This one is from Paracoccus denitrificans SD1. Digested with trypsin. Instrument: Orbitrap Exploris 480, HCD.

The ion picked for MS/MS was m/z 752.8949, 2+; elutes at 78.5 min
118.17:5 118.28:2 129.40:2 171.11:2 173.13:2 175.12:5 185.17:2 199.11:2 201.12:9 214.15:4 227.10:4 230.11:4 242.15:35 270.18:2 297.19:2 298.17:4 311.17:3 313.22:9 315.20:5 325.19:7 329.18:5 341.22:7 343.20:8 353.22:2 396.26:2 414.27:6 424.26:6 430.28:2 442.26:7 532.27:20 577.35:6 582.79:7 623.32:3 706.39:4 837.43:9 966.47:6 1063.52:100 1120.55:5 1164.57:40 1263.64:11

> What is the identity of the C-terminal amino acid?
That is arginine (R).

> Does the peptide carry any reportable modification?
No modifications to list.

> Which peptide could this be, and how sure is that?
AGIVTPEMEFAAIR - 99%

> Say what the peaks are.
171.11 is int(GI), 173.13 is int(VT-CO), 175.12 is y1, 199.11 is int(TP), 201.12 is int(VT), 214.15 is a3, 227.10 is int(PE), 242.15 is b3, 270.18 is int(GIV), 298.17 is int(VTP), 313.22 is a4, 341.22 is b4, 414.27 is a5, 424.26 is b5-H2O, 430.28 is y4, 442.26 is b5, 532.27 is y9++, 577.35 is y5, 582.79 is y10++, 623.32 is y11-H2O++, 706.39 is y6, 837.43 is y7, 966.47 is y8, 1063.52 is y9, 1164.57 is y10, 1263.64 is y11

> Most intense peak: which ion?
Assignment for m/z 1063.52: y9, i.e. the last 9 residues (PEMEFAAIR), charge 1+.

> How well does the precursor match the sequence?
From the calculated m/z, 752.8951, an error of -0.2 ppm follows.

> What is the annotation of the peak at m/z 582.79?
m/z 582.79 is identified as y10++, representing the last 10 residues (TPEMEFAAIR), charge 2+.

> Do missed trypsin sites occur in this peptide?
No site was missed.